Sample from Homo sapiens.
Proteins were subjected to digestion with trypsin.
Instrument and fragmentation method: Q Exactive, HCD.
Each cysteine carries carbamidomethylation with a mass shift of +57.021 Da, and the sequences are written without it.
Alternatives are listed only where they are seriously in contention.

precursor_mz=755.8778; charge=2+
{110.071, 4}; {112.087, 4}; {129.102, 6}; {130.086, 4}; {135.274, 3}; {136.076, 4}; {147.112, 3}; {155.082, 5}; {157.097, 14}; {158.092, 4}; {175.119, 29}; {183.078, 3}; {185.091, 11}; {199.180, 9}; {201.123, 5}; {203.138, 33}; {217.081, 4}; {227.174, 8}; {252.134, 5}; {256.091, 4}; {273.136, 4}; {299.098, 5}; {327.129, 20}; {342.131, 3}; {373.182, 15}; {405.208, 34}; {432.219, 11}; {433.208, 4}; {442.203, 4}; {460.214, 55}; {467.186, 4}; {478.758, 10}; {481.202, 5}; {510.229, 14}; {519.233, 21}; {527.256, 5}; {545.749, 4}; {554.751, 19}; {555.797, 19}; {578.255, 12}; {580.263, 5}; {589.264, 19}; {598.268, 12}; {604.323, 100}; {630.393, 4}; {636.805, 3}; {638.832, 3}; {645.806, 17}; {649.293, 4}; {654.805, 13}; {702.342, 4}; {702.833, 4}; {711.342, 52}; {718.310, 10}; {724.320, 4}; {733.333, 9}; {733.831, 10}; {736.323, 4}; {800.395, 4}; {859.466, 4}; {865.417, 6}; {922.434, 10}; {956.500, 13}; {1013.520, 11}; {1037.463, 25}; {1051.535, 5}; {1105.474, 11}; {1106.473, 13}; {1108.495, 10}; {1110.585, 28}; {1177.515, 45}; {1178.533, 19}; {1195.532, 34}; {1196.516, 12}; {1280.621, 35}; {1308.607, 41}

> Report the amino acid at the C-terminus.
A = alanine.

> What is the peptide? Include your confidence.
RSESPPGPGGDASLLA
Certainty: 99%

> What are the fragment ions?
112.087 imm(R-NH3), 155.082 PG internal, 157.097 SP-CO internal, 185.091 SP internal, 199.180 LL-CO internal, 201.123 SL internal, 203.138 y(2), 217.081 SE internal, 227.174 LL internal, 252.134 PPG internal, 327.129 PGGD internal, 373.182 b(3), 432.219 a(4), 433.208 b(9)²⁺, 442.203 b(4)-H2O, 460.214 b(4), 481.202 PGPGGD internal, 510.229 b(11)-H2O²⁺, 519.233 b(11)²⁺, 545.749 b(12)-H2O²⁺, 554.751 b(12)²⁺, 589.264 b(13)-H2O²⁺, 598.268 b(13)²⁺, 645.806 b(14)-H2O²⁺, 654.805 b(14)²⁺, 702.342 b(15)-H2O²⁺, 702.833 b(15)-NH3²⁺, 711.342 b(7), 865.417 b(9), 922.434 b(10), 1037.463 b(11), 1051.535 y(12), 1108.495 b(12), 1177.515 b(13)-H2O, 1195.532 b(13), 1280.621 a(14), 1308.607 b(14)

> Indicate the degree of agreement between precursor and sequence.
m/z calculated: 755.8784. Resulting error: -0.9 ppm.

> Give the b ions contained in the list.
b3, b4, b7, b9, b10, b11, b12, b13 and b14.

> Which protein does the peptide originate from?
Extracellular serine/threonine protein kinase FAM20C (FAM20C, Q8IXL6), residues 147 to 162.